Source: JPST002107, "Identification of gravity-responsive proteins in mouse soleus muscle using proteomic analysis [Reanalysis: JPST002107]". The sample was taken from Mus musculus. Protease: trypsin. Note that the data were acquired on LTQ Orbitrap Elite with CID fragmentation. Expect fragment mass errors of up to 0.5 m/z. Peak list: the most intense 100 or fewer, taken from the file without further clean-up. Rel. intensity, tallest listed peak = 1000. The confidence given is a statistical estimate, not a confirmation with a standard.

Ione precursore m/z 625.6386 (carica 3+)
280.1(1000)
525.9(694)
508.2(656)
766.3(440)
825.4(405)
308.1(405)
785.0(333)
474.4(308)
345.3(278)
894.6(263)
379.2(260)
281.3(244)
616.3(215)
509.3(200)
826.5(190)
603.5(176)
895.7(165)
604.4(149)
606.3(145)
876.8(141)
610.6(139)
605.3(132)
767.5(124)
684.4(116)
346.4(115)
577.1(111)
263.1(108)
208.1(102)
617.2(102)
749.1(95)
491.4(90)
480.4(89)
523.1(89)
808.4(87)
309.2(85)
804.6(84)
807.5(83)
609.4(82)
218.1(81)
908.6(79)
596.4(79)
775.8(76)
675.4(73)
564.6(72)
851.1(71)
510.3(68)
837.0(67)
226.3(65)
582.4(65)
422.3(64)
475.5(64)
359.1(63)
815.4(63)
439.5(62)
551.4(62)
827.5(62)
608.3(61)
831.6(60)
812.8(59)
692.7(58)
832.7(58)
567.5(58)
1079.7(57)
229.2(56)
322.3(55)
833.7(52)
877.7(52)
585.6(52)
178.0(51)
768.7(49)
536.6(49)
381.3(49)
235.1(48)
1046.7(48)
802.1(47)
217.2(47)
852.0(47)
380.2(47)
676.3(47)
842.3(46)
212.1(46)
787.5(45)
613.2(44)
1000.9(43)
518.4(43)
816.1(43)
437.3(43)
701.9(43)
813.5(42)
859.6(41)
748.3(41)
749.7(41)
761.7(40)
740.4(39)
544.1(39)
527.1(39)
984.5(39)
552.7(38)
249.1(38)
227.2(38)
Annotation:
ion	m/z
y3	345.3
y4	474.4
y5	603.5
y6	766.3
y7	894.6
y8++	525.9
y11++	684.4
y12++	749.1
b2	308.1
b3	379.2
b4	508.2
b7	825.4
b8++	491.4
a2	280.1
b3 M+1	380.2
y4 M+1	475.5
b4 M+1	509.3
y6 M+1	767.5
b7 M+1	826.5
y7 M+1	895.7
Candidate: (cam)-HIAEDSDRKYEEVAR (60%); H(cam)IAEDSDRKYEEVAR (10%)